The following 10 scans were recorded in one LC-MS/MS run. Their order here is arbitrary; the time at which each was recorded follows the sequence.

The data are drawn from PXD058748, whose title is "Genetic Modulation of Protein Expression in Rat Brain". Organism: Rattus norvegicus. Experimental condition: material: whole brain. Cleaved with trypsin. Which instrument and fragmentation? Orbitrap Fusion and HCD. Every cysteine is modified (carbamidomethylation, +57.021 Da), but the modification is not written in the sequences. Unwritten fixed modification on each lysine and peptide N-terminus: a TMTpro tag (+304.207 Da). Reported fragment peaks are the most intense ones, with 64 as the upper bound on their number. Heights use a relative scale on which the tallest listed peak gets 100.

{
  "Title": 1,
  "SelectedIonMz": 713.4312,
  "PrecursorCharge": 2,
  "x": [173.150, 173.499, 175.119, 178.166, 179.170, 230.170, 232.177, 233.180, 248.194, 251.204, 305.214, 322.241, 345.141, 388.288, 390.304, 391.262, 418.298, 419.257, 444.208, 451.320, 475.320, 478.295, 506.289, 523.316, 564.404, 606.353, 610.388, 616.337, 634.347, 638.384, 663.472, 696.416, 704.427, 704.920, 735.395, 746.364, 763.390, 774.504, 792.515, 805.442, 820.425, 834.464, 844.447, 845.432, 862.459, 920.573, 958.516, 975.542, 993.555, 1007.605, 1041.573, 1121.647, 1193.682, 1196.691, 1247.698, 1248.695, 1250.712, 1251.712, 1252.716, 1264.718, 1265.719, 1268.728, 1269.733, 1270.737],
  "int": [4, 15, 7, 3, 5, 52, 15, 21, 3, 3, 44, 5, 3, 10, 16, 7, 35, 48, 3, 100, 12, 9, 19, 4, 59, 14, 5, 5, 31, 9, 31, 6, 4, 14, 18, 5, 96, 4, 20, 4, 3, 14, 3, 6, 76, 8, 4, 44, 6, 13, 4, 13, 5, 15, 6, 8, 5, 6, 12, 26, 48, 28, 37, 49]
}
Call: NSQEVLK, 99%
Interpreted peaks:
- whole tag, 305.214
- int SQE, 345.141
- a1, 391.262
- b1, 419.257
- int SQEV, 444.208
- y1, 451.320
- a2, 478.295
- b2, 506.289
- y2, 564.404
- a3, 606.353
- b3-H2O, 616.337
- b3, 634.347
- y3, 663.472
- p-H2O^2, 704.427
- p-NH3^2, 704.920
- a4, 735.395
- b4-NH3, 746.364
- b4, 763.390
- y4-H2O, 774.504
- y4, 792.515
- a5, 834.464
- b5-H2O, 844.447
- b5-NH3, 845.432
- b5, 862.459
- y5, 920.573
- b6-NH3, 958.516
- b6, 975.542
- y6, 1007.605
Eluted at 28.9 min

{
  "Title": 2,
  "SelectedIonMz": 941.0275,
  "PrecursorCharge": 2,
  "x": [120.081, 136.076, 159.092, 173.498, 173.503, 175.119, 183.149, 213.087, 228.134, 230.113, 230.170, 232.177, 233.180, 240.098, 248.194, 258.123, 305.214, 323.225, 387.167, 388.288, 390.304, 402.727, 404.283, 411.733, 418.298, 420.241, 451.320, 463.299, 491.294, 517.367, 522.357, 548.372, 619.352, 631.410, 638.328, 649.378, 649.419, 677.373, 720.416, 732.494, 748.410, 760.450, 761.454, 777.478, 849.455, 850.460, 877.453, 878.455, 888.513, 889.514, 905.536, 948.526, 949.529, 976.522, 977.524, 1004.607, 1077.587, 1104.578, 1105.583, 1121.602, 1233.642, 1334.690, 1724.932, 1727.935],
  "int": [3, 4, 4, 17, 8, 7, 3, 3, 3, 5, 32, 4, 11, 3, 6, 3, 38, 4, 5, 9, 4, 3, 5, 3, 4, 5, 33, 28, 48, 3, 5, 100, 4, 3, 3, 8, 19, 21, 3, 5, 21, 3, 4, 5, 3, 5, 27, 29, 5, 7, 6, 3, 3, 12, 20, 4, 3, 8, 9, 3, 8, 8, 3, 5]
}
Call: WWAEVQQTPK, 99%
Interpreted peaks:
- immonium W, 159.092
- int VQ, 228.134
- int QT, 230.113
- int WA, 258.123
- whole tag, 305.214
- int WAE, 387.167
- y1, 451.320
- a1, 463.299
- b1, 491.294
- y2, 548.372
- y3-H2O, 631.410
- a2, 649.378
- y3, 649.419
- b2, 677.373
- a3, 720.416
- b3, 748.410
- y4-NH3, 760.450
- y4, 777.478
- a4, 849.455
- b4, 877.453
- b4 M+1, 878.455
- y5-NH3, 888.513
- y5, 905.536
- a5, 948.526
- b5, 976.522
- y6, 1004.607
- b6, 1104.578
- b6 M+1, 1105.583
Eluted at 77.9 min

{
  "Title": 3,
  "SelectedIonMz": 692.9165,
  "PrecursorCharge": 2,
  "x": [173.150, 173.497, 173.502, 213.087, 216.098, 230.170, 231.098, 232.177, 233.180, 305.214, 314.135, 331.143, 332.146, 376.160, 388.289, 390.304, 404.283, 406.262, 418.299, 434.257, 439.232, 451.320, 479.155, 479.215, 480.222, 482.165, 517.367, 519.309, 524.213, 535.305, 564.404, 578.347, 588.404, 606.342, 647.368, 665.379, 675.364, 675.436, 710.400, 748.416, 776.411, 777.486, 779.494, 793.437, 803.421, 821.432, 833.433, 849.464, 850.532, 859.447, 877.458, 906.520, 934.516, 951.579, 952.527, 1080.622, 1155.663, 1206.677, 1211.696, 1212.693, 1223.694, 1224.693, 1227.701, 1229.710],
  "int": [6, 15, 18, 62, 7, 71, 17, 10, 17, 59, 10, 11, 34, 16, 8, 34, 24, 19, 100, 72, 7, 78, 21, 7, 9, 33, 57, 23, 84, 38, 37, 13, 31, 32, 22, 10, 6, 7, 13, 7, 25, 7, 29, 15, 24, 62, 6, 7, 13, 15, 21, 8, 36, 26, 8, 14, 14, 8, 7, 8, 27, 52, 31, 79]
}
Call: ETASQLK, 95%
Interpreted peaks:
- whole tag, 305.214
- a1, 406.262
- b1, 434.257
- y1, 451.320
- b2, 535.305
- y2, 564.404
- a3, 578.347
- b3, 606.342
- b4-H2O, 675.364
- y3-NH3, 675.436
- y4, 779.494
- a5, 793.437
- b5-H2O, 803.421
- b5, 821.432
- y5, 850.532
- a6, 906.520
- b6, 934.516
- y6, 951.579
Eluted at 24.4 min

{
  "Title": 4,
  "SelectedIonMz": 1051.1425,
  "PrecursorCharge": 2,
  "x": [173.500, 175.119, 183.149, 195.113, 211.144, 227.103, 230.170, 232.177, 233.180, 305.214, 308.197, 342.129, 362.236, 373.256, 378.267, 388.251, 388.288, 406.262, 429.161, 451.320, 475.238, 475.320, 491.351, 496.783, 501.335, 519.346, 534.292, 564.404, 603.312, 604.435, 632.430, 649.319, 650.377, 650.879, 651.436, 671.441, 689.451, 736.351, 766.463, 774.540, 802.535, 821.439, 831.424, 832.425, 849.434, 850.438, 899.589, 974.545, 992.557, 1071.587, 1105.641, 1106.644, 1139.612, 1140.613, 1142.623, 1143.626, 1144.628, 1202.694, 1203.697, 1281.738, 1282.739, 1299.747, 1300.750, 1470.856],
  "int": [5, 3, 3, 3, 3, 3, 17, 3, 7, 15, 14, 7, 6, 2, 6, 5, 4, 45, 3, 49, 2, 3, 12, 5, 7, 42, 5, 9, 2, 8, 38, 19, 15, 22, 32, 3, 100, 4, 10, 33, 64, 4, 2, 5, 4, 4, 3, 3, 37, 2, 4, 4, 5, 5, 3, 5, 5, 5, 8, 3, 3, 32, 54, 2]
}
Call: TLLGLPPLPEDSIK, 99%
Interpreted peaks:
- int LP-CO, 183.149
- int PP, 195.113
- int LP, 211.144
- int PE, 227.103
- whole tag, 305.214
- int LPP, 308.197
- int PED, 342.129
- a1, 378.267
- b1, 406.262
- int PEDS, 429.161
- y1, 451.320
- a2, 491.351
- b2-H2O, 501.335
- b2, 519.346
- int PPLPE, 534.292
- y2, 564.404
- a3, 604.435
- b3, 632.430
- int PPLPED, 649.319
- y9^2, 650.377
- y9^2 M+1, 650.879
- y3, 651.436
- b4-H2O, 671.441
- b4, 689.451
- y4, 766.463
- a5, 774.540
- b5, 802.535
- b6, 899.589
- y6-H2O, 974.545
- y6, 992.557
- y7, 1105.641
- y7 M+1, 1106.644
- y8, 1202.694
- y9-H2O, 1281.738
- y9-H2O M+1, 1282.739
- y9, 1299.747
Eluted at 95.1 min

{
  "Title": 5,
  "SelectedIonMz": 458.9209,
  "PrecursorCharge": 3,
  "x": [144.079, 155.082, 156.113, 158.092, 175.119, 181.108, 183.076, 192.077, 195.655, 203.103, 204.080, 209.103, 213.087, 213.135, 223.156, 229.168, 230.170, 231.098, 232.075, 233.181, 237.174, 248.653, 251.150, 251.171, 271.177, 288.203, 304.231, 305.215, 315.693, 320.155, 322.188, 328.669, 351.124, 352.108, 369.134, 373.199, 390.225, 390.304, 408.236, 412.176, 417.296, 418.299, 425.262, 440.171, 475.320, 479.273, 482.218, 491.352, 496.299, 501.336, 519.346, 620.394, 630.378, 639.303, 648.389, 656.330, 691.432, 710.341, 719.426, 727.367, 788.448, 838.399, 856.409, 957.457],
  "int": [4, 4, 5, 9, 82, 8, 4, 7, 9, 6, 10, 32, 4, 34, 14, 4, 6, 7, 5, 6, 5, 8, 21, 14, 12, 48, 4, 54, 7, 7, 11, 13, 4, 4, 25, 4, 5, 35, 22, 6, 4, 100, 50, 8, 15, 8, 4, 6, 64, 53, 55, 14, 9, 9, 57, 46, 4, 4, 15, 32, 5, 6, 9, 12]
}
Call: LTEACAHLR, 99%
Interpreted peaks:
- y1-NH3, 158.092
- y1, 175.119
- int AH-CO, 181.108
- int TE-CO, 203.103
- int AC-CO, 204.080
- int AH, 209.103
- int TE-H2O, 213.087
- y3^2, 213.135
- int HL-CO, 223.156
- int TE, 231.098
- int AC, 232.075
- y4^2, 248.653
- int HL, 251.150
- y2-NH3, 271.177
- y2, 288.203
- whole tag, 305.215
- y5-NH3^2, 320.155
- int AHL, 322.188
- y5^2, 328.669
- int CAH, 369.134
- a1, 390.304
- y3-NH3, 408.236
- b1, 418.299
- y3, 425.262
- int ACAH, 440.171
- y4-NH3, 479.273
- int CAHL, 482.218
- a2, 491.352
- y4, 496.299
- b2-H2O, 501.336
- b2, 519.346
- a3, 620.394
- b3-H2O, 630.378
- y5-NH3, 639.303
- b3, 648.389
- y5, 656.330
- a4, 691.432
- y6-NH3, 710.341
- b4, 719.426
- y6, 727.367
- y7-H2O, 838.399
- y7, 856.409
- y8, 957.457
Eluted at 29.0 min

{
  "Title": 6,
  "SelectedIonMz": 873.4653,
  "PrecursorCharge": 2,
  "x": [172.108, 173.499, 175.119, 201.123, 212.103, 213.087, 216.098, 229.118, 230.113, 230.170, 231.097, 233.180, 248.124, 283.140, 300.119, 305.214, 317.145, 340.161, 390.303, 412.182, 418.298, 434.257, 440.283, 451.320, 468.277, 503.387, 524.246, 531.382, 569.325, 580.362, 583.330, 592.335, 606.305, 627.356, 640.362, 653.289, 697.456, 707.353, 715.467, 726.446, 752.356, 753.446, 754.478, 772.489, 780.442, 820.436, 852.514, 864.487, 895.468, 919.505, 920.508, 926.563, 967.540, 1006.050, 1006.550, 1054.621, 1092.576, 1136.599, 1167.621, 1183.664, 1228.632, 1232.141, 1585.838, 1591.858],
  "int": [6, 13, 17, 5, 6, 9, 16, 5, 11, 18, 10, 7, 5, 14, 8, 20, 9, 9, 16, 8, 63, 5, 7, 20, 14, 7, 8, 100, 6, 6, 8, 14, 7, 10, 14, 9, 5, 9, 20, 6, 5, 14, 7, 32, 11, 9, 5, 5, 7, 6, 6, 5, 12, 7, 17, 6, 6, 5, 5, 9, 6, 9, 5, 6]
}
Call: LLPSGPGQEVESQT, 99%
Interpreted peaks:
- int EV-CO, 201.123
- int GPG, 212.103
- int SQ, 216.098
- int EV, 229.118
- y2-H2O, 230.113
- y2-NH3, 231.097
- y2, 248.124
- int PGQ, 283.140
- whole tag, 305.214
- y3-H2O, 317.145
- int GPGQ, 340.161
- a1, 390.303
- int PGQE, 412.182
- b1, 418.298
- a2, 503.387
- int PSGPGQ, 524.246
- b2, 531.382
- b4-H2O, 697.456
- b4, 715.467
- b5-H2O, 754.478
- b5, 772.489
- b7, 926.563
- b8, 1054.621
- b9, 1183.664
Probably co-isolated: YTALVDAEEK (2+), giving y1 451.320, b2 569.325, y2 580.362, b3 640.362, b4 753.446, y4 780.442, b5 852.514, y5 895.468, b6 967.540, b8 1167.621
Eluted at 62.2 min

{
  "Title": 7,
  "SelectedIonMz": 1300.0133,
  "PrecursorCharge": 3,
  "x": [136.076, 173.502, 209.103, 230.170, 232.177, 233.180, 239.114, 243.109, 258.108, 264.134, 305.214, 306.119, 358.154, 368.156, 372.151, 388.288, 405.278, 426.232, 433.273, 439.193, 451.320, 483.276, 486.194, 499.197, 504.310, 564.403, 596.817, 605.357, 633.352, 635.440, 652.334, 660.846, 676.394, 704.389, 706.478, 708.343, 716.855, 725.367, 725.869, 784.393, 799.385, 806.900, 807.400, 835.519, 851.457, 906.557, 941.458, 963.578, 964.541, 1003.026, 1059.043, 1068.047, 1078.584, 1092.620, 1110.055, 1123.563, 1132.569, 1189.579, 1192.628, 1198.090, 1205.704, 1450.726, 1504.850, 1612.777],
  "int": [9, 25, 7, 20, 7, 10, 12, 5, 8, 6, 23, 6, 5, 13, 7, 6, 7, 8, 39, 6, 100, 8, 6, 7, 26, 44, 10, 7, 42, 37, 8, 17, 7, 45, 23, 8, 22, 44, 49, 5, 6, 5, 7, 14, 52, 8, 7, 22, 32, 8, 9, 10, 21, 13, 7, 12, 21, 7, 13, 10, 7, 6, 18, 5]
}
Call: QAEAFLNNQEYVLAHTEMPTTLEGAEAAIK, 99%
Interpreted peaks:
- immonium Y, 136.076
- int AH, 209.103
- int HT, 239.114
- int NQ, 243.109
- int QE, 258.108
- whole tag, 305.214
- int HTE, 368.156
- int NQE, 372.151
- a1, 405.278
- b1, 433.273
- int AHTE, 439.193
- y1, 451.320
- int NNQE, 486.194
- int HTEM, 499.197
- b2, 504.310
- y2, 564.403
- a3, 605.357
- b3, 633.352
- y3, 635.440
- a4, 676.394
- b4, 704.389
- y4, 706.478
- y5, 835.519
- b5, 851.457
- y6, 906.557
- y7, 963.578
- b6, 964.541
- b16-NH3^2, 1059.043
- b7, 1078.584
- y8, 1092.620
- b17-NH3^2, 1123.563
- b8, 1192.628
- y9, 1205.704
- y12, 1504.850
- b11, 1612.777
Eluted at 94.4 min

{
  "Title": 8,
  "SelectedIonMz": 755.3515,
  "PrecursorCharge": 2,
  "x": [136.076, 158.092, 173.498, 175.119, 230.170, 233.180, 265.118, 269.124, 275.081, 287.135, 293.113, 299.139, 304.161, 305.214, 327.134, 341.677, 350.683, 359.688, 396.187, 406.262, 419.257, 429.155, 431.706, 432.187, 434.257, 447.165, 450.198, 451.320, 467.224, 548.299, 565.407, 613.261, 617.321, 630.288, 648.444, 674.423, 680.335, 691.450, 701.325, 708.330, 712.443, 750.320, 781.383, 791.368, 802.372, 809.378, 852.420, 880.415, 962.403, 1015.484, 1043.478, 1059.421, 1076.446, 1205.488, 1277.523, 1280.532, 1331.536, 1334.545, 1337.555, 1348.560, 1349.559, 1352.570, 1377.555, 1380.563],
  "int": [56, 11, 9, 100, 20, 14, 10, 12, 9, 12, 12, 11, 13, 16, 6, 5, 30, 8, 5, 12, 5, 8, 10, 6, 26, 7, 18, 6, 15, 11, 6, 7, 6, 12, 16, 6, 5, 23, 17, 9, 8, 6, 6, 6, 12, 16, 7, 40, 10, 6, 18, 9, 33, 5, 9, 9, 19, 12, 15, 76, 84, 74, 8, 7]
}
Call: ENCTAYYER, 99%
Interpreted peaks:
- immonium Y, 136.076
- y1-NH3, 158.092
- y1, 175.119
- int YE-CO, 265.118
- int NC, 275.081
- y2-NH3, 287.135
- int YE, 293.113
- int YY-CO, 299.139
- y2, 304.161
- whole tag, 305.214
- int YY, 327.134
- a1, 406.262
- b1, 434.257
- int NCTA, 447.165
- y3-NH3, 450.198
- y3, 467.224
- b2, 548.299
- y4-NH3, 613.261
- y4, 630.288
- a3, 680.335
- y5, 701.325
- b3, 708.330
- a4, 781.383
- b4-H2O, 791.368
- y6, 802.372
- b4, 809.378
- a5, 852.420
- b5, 880.415
- y7, 962.403
- a6, 1015.484
- b6, 1043.478
- y8-NH3, 1059.421
- y8, 1076.446
Eluted at 19.0 min

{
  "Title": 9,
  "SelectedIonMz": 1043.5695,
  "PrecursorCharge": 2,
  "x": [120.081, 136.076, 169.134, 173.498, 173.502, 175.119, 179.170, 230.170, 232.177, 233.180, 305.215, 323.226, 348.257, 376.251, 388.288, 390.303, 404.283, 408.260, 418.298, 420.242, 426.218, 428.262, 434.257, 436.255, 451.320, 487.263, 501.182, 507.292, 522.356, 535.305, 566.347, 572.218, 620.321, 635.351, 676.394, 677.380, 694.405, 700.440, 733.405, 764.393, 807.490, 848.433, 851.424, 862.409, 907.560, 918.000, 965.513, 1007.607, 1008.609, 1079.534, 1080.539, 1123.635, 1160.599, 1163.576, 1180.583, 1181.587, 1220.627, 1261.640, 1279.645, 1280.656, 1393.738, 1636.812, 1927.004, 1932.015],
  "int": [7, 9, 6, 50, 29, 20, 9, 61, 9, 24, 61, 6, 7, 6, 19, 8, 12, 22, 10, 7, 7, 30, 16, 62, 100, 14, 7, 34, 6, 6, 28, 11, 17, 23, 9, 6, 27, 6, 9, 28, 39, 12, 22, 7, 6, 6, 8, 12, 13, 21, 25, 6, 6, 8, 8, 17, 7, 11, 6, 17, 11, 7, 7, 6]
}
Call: MAQESLDTVLQDK, 99%
Interpreted peaks:
- whole tag, 305.215
- a1, 408.260
- b1, 436.255
- y1, 451.320
- b2, 507.292
- y2, 566.347
- b3, 635.351
- y3-H2O, 676.394
- y3-NH3, 677.380
- y3, 694.405
- b4, 764.393
- y4, 807.490
- b5, 851.424
- y6, 1007.607
- y6 M+1, 1008.609
- b7, 1079.534
- b7 M+1, 1080.539
- b8, 1180.583
- b9-H2O, 1261.640
- b9, 1279.645
Eluted at 86.7 min

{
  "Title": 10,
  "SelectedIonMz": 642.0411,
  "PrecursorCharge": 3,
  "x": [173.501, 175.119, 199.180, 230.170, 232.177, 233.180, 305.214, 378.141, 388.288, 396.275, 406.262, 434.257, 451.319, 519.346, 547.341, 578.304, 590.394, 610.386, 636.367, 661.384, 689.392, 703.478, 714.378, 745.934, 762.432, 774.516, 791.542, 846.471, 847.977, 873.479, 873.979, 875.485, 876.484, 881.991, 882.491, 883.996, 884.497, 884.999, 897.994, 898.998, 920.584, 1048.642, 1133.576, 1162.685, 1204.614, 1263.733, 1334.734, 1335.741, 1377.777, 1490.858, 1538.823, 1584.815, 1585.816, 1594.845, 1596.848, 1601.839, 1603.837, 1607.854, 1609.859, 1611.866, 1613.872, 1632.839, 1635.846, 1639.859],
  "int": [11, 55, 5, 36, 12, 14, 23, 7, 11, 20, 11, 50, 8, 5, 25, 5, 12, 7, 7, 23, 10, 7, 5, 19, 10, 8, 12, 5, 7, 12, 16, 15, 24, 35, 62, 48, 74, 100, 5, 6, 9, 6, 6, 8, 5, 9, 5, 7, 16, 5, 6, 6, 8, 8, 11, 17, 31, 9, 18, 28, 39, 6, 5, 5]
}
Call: EINTNQEALKR, 99%
Interpreted peaks:
- y1, 175.119
- whole tag, 305.214
- y4^2, 396.275
- a1, 406.262
- b1, 434.257
- a2, 519.346
- b2, 547.341
- y2-NH3, 590.394
- p-NH3^3, 636.367
- b3, 661.384
- y9^2, 689.392
- y3-NH3, 703.478
- y10^2, 745.934
- b4, 762.432
- y4-NH3, 774.516
- y4, 791.542
- y5, 920.584
- y6, 1048.642
- b7, 1133.576
- y7, 1162.685
- b8, 1204.614
- y8, 1263.733
- y9, 1377.777
- y10, 1490.858
Eluted at 29.5 min